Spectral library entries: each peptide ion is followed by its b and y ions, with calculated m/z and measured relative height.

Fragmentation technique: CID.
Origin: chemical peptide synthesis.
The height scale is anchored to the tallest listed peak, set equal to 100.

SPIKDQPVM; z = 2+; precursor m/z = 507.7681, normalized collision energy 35
(150.058;3) = y1 / (185.092;2) = b2 / (249.127;5) = y2 / (298.176;3) = b3 / (346.180;12) = y3 / (383.708;26) = b7^2 / (415.726;6) = y7^2 / (426.271;2) = b4 /
(433.243;100) = b8^2 / (464.252;7) = y8^2 / (474.238;1) = y4 / (541.298;2) = b5 / (589.265;1) = y5 / (669.357;20) = b6 / (717.360;7) = y6 / (766.409;1) = b7 /
(830.444;6) = y7 / (865.478;24) = b8

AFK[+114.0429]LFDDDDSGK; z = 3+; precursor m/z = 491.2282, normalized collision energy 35
(203.600;1) = y4^2 / (204.134;2) = y2 / (219.113;18) = b2 / (231.129;3) = b3^2 / (261.114;16) = y5^2 / (287.671;3) = b4^2 / (291.166;4) = y3 / (318.627;6) = y6^2 /
(361.205;20) = b5^2 / (376.141;21) = y7^2 / (406.193;9) = y4 / (418.719;34) = b6^2 / (449.675;32) = y8^2 / (461.251;15) = b3 / (476.232;14) = b7^2 / (506.217;10) = y9^2 /
(521.220;13) = y5 / (533.746;3) = b8^2 / (574.335;25) = b4 / (591.259;1) = b9^2 / (627.286;100) = y10^2 / (634.775;2) = b10^2 / (636.247;30) = y6 / (700.820;6) = y11^2 /
(721.403;12) = b5 / (751.274;41) = y7 / (836.430;2) = b6 / (898.342;5) = y8

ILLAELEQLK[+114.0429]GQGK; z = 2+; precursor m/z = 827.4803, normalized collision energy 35
(332.193;7) = y3 / (340.259;12) = b3 / (389.214;100) = y4 / (411.297;7) = b4 / (501.272;1) = y8^2 / (540.339;33) = b5 / (557.814;5) = y9^2 / (622.336;5) = y10^2 /
(631.352;94) = y5 / (633.377;2) = b10^2 / (653.423;25) = b6 / (657.854;56) = y11^2 / (661.888;5) = b11^2 / (714.396;55) = y12^2 / (725.917;2) = b12^2 / (744.436;56) = y6 /
(754.428;9) = b13^2 / (770.938;71) = y13^2 / (782.466;29) = b7 / (872.495;47) = y7 / (910.524;51) = b8 / (1001.537;72) = y8 / (1023.608;68) = b9 / (1114.621;54) = y9 /
(1243.664;34) = y10 / (1265.746;64) = b10 / (1314.701;29) = y11 / (1322.768;10) = b11 / (1427.785;9) = y12 / (1450.826;32) = b12 / (1507.848;10) = b13

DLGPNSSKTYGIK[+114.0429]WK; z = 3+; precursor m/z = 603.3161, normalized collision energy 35
(229.118;5) = b2 / (286.140;3) = b3 / (333.192;3) = y2 / (344.711;1) = y4^2 / (373.221;1) = y5^2 / (400.201;1) = b8^2 / (454.753;4) = y6^2 / (505.277;3) = y7^2 /
(532.256;2) = b10^2 / (560.767;3) = b11^2 / (575.330;10) = y3 / (584.267;6) = b6 / (671.299;1) = b7 / (688.414;3) = y4 / (738.378;7) = b13^2 / (745.436;8) = y5 /
(761.904;13) = y12^2 / (790.415;100) = y13^2 / (799.394;3) = b8 / (831.418;2) = b14^2 / (846.957;2) = y14^2 / (900.442;1) = b9 / (908.499;2) = y6